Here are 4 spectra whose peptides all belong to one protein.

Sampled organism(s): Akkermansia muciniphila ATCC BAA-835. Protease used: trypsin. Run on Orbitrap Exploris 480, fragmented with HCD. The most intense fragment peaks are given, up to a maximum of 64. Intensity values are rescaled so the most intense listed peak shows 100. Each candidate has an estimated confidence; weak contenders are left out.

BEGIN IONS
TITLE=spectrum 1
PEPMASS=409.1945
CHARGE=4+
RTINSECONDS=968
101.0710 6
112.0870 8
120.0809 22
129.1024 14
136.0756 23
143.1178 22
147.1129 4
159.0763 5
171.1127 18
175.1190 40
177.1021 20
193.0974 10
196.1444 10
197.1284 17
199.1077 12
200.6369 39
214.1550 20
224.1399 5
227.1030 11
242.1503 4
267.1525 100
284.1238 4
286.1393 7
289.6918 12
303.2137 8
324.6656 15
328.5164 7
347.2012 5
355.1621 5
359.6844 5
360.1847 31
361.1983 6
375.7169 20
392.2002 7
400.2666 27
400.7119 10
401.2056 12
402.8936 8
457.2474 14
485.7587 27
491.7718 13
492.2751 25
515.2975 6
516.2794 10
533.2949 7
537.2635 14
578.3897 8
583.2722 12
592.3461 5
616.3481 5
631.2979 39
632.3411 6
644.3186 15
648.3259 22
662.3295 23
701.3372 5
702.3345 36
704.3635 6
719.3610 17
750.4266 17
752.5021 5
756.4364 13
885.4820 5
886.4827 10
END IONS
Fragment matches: 175.1190 (y1 +R), 303.2137 (y2 +K), 289.6918 (y4(2+) +FK), 750.4266 (y6 +GD), 375.7169 (y6(2+)), 457.2474 (y7(2+) +Y), 485.7587 (y8(2+) +G), 537.2635 (y9(2+) +C), 177.1021 (a2), 101.0710 (Imm-Q), 112.0870 (Imm-R-17), 120.0809 (Imm-F), 136.0756 (Imm-Y)
Proposed peptide: GFQNGGCGYGDFKKR
Confidence: very strong
Not ruled out: nothing close

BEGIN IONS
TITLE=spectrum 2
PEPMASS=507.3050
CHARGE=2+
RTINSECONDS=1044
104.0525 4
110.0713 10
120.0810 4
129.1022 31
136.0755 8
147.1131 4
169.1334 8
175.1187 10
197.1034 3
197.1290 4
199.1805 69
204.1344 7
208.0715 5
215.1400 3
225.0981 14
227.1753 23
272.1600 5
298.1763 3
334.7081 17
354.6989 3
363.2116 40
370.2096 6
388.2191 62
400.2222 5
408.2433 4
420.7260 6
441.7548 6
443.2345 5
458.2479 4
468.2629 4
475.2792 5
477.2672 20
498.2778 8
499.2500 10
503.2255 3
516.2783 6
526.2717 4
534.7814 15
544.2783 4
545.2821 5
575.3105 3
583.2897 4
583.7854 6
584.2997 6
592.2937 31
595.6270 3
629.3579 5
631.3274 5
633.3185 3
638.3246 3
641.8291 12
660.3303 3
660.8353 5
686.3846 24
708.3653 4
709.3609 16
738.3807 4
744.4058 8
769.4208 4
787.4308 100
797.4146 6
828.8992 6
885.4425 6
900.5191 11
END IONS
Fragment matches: 147.1131 (y1 +K), 204.1344 (y2 +G), 388.2191 (y4 +PS), 516.2783 (y5 +Q), 629.3579 (y6 +L), 686.3846 (y7 +G), 787.4308 (y8 +T), 900.5191 (y9 +I), 227.1753 (b2 +II), 129.1022 (y1-18), 370.2096 (y4-18), 499.2500 (y5-17), 769.4208 (y8-18), 441.7548 (y9-18(2+)), 199.1805 (a2), 197.1290 (IT-18 internal), 215.1400 (IT internal), 272.1600 (ITG internal), 400.2222 (TGLQ internal)
Proposed peptide: IITGLQPSGK
Confidence: very strong
Not ruled out: nothing close

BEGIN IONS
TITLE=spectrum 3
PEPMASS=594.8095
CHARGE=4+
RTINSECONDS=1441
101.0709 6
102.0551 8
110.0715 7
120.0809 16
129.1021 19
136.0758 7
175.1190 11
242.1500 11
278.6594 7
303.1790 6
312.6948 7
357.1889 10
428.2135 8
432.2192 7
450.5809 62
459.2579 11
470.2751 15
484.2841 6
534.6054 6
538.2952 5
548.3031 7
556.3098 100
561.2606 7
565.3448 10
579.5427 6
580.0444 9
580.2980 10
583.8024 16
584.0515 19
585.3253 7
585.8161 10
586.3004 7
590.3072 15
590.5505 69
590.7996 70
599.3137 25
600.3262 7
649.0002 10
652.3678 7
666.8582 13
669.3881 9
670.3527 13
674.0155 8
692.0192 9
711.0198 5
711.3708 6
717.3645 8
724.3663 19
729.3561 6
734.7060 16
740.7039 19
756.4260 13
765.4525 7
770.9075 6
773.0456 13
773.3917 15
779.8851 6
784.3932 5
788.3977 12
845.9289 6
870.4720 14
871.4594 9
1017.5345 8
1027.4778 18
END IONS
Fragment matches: 175.1190 (y1 +R), 303.1790 (y3 +GA), 432.2192 (y4 +E), 561.2606 (y5 +E), 450.5809 (y11(3+)), 674.0155 (y17(3+)), 740.7039 (y19(3+) +AE), 357.1889 (b3 +RAE), 470.2751 (b4 +L), 599.3137 (b5 +E), 670.3527 (b6 +A), 784.3932 (b7 +N), 1027.4778 (b9 +QD), 534.6054 (b13(3+)), 649.0002 (b16(3+) +TLE), 692.0192 (b17(3+) +E), 711.0198 (b18(3+) +G), 734.7060 (b19(3+) +A), 585.3253 (y10-17(2+)), 666.8582 (y11-17(2+)), 724.3663 (y12-17(2+)), 788.3977 (y13-17(2+)), 590.3072 (parent-18(4+)), 590.5505 (parent-17(4+)), 428.2135 (LEAN internal), 101.0709 (Imm-Q), 102.0551 (Imm-E), 136.0758 (Imm-Y), 590.7996 (parent-17(4+)+i)
Proposed peptide: RAELEANQDYVRRTLEEGAR
Confidence: very strong
Not ruled out: nothing close
Probably co-isolated: IQKNPALFNSLPPSQK (3+, m/z 594.67): 242.1500 (b2), 459.2579 (y4), 484.2841 (b4), 556.3098 (y5), 669.3881 (y6), 756.4260 (y7), 870.4720 (y8), 1017.5345 (y9)

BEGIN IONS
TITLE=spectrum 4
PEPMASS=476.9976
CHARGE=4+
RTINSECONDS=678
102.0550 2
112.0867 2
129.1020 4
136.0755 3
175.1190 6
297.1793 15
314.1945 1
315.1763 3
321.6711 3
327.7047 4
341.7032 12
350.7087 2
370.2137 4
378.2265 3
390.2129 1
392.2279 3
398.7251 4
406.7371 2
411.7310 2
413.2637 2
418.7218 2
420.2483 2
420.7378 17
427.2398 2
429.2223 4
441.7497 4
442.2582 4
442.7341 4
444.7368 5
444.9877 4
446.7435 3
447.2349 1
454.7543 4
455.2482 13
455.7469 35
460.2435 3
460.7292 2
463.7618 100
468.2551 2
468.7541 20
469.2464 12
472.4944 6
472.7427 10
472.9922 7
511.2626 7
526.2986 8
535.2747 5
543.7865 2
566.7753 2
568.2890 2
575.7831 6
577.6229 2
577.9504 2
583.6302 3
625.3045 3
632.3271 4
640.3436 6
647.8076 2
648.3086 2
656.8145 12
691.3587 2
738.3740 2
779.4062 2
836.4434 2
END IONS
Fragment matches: 175.1190 (y1 +R), 297.1793 (y4(2+) +YVR), 836.4434 (y6 +QD), 418.7218 (y6(2+)), 511.2626 (y8(2+) +AN), 575.7831 (y9(2+) +E), 632.3271 (y10(2+) +L), 444.7368 (y14(4+)), 442.2582 (b3 +ERR), 321.6711 (b5(2+) +AE), 442.7341 (b7(2+) +LE), 535.2747 (b9(2+) +AN), 656.8145 (b11(2+) +QD), 577.6229 (b14(3+) +YVR), 314.1945 (y2-17), 413.2637 (y3-17), 691.3587 (y5-17), 566.7753 (y9-18(2+)), 625.3045 (b5-17), 469.2464 (b8-18(2+)), 647.8076 (b11-18(2+)), 648.3086 (b11-17(2+)), 102.0550 (a1), 472.4944 (parent-18(4+)), 472.7427 (parent-17(4+)), 112.0867 (Imm-R-17), 136.0755 (Imm-Y), 444.9877 (y14(4+)+i), 472.9922 (parent-17(4+)+i)
Proposed peptide: ERRAELEANQDYVRR
Confidence: very strong
Not ruled out: nothing close

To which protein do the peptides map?
Tryptophan--tRNA ligase (trpS, B2ULC6).

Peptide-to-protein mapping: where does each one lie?
IITGLQPSGK (3-12), GFQNGGCGYGDFKKR (252-266), ERRAELEANQDYVRR (280-294), RAELEANQDYVRRTLEEGAR (282-301).

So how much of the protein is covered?
The protein has 321 residues and they cover 47 of them (15%).